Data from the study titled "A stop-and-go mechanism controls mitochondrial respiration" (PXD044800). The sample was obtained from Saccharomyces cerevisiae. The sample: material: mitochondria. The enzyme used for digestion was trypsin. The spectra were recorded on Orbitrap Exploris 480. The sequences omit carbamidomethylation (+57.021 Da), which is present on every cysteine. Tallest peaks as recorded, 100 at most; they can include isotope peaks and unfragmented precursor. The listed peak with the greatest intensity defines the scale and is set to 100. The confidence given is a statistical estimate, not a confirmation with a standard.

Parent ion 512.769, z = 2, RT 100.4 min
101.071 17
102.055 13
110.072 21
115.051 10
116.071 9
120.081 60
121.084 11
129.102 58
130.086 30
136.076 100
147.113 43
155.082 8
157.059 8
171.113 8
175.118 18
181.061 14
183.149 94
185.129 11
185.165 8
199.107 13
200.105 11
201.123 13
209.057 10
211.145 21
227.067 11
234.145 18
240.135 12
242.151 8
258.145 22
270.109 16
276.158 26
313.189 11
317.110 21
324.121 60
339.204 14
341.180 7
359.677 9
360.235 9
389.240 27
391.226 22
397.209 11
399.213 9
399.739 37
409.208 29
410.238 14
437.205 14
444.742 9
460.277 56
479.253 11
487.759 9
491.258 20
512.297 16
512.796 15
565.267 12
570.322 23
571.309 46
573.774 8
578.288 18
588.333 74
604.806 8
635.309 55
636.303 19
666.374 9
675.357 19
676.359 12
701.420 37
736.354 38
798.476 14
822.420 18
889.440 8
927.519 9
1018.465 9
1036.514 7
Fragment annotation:
* 147.113 = y1
* 276.158 = y2
* 389.240 = y3
* 460.277 = y4
* 588.333 = y5
* 701.420 = y6
* 798.476 = y7
* 399.739 = y7^2
* 227.067 = b2
* 324.121 = b3
* 437.205 = b4
* 565.267 = b5
* 636.303 = b6
* 129.102 = y1-18
* 130.086 = y1-17
* 258.145 = y2-18
* 570.322 = y5-18
* 571.309 = y5-17
* 391.226 = y7-17^2
* 209.057 = b2-18
* 409.208 = a4
* 313.189 = internal-IQA
* 339.204 = internal-PIQ
* 410.238 = internal-PIQA
* 101.071 = Q immonium
* 102.055 = E immonium
Possible peptides:
- [Gln->pyro-Glu]-QDPIQALEK - secure, 99%
Mods: cyclisation to pyroglutamate on the N-terminus; Formula: C45H73N11O16; Calculated mass: 1023.5237 Da; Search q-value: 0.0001; Protein match: Small ribosomal subunit protein uS7m (RSM7, P47150); Location: 147-155; Observed mass: 1023.523 Da; Residues the ladder does not order: Q1-D2